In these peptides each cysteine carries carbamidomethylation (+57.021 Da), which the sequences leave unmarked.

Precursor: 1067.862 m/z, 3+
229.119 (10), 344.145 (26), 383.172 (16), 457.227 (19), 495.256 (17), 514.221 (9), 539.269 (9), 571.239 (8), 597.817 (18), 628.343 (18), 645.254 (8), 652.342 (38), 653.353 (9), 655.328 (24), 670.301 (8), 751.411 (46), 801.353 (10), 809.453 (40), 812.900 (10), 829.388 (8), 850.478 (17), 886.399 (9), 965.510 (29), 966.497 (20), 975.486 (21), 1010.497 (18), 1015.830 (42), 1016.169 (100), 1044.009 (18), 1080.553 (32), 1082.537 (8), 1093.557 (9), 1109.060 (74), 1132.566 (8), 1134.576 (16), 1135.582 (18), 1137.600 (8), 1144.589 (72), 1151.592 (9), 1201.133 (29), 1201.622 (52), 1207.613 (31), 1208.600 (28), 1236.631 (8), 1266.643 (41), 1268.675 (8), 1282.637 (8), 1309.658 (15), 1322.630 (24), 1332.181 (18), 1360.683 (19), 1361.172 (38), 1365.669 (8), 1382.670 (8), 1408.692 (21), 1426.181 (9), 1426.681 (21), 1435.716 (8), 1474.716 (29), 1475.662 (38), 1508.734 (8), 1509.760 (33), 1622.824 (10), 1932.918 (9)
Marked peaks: 809.45 y7, 597.82 y10++, 1309.66 y11, 655.33 y11++, 812.90 y14++, 975.49 y17++, 1080.55 y19++, 1109.06 y20++, 1144.59 y21++, 1201.13 y22++, 1266.64 y23++, 1332.18 y24++, 1360.68 y25++, 1426.18 y26++, 1474.72 y27++, 1015.83 y28+++, 539.27 b6, 670.30 b7, 801.35 b8, 1082.54 b21++, 1932.92 y17-NH3, 1135.58 y21-H2O++, 514.22 PPMGM internal, 645.25 PPMGMM internal, 1016.17 y28+++ M+1, 1426.68 y26++ M+1
Ranking:
- VGPPMGMMIAGPIPVELSDDRNDSYLSAIR (confidence 99%)
Matched intensity: 50%
Backbone bonds with an ion: 16 of 29
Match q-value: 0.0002

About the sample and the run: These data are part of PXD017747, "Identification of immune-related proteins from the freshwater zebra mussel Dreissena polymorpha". This one is from Dreissena polymorpha. Cleavage enzyme: trypsin. What were the spectra measured on? Q Exactive HF.